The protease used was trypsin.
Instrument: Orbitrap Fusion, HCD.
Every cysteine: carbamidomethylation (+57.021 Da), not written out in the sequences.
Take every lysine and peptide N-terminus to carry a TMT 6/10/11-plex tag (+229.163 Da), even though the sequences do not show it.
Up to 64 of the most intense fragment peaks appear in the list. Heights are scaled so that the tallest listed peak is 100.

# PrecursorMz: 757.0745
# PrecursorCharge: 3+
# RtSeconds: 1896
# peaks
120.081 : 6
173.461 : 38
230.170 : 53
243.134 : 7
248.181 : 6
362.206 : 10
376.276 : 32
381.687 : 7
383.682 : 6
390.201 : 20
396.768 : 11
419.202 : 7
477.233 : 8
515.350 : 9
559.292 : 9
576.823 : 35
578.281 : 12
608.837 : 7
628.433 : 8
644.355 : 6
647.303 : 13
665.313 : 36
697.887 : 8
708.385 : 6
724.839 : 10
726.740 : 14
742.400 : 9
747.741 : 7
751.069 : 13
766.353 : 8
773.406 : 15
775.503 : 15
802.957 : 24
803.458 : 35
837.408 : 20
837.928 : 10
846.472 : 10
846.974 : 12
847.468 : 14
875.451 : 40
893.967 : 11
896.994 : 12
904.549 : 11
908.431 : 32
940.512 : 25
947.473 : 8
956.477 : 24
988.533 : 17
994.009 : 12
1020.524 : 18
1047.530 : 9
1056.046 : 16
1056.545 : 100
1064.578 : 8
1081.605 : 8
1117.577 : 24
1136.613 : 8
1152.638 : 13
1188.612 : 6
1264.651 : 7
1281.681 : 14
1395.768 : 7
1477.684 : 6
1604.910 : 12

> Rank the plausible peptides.
CSTSPLLEACEFLRK (99%)

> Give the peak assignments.
120.081 (imm. F), 230.170 (whole tag), 243.134 (LE internal), 362.206 (a1), 376.276 (y1), 390.201 (b1), 396.768 (y4++), 477.233 (b2), 515.350 (y2-NH3), 576.823 (y7++), 578.281 (b3), 628.433 (y3-NH3), 647.303 (b4-H2O), 665.313 (b4), 697.887 (y9++), 751.069 (prec-H2O+++), 775.503 (y4-NH3), 802.957 (y11++), 803.458 (y11++ iso1), 846.472 (y12++), 846.974 (y12++ iso1), 875.451 (b6), 896.994 (y13++), 904.549 (y5-NH3), 940.512 (y14++), 947.473 (b14++), 988.533 (b7), 1064.578 (y6-NH3), 1081.605 (y6), 1117.577 (b8), 1152.638 (y7), 1188.612 (b9), 1264.651 (y8-NH3), 1281.681 (y8), 1477.684 (b11), 1604.910 (y11)

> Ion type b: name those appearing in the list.
b1, b2, b3, b4, b6, b7, b8, b9, b11 and b14.

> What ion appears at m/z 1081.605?
m/z 1081.605 corresponds to y6, i.e. the last 6 residues (CEFLRK), charge 1+.